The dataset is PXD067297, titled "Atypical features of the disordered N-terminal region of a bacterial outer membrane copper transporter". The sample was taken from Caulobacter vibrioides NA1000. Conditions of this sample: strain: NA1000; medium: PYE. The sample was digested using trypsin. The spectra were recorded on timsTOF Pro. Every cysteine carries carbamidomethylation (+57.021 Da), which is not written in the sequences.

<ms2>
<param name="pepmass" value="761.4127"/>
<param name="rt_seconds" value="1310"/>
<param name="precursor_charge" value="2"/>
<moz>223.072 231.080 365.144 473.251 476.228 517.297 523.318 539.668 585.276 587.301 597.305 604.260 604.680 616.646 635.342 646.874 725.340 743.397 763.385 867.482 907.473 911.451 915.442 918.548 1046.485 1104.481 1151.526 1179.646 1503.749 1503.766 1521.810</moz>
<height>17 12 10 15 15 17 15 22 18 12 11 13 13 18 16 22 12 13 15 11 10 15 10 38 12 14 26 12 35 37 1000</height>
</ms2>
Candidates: {"NDIFNGPGKIYKR": "90%"}
PTMs: none; Elemental formula: C69H108N20O19; Theoretical neutral mass: 1520.8100 Da; Error: +0.6 ppm; Taxon: Caulobacter vibrioides; Measured neutral mass: 1520.811 Da; Residues the ladder does not order: N1-D2, F4-N5, G6-R13
Ions assigned: y11++ 646.874; y8+ 918.548; y10+ 1179.646; precursor+ 1521.810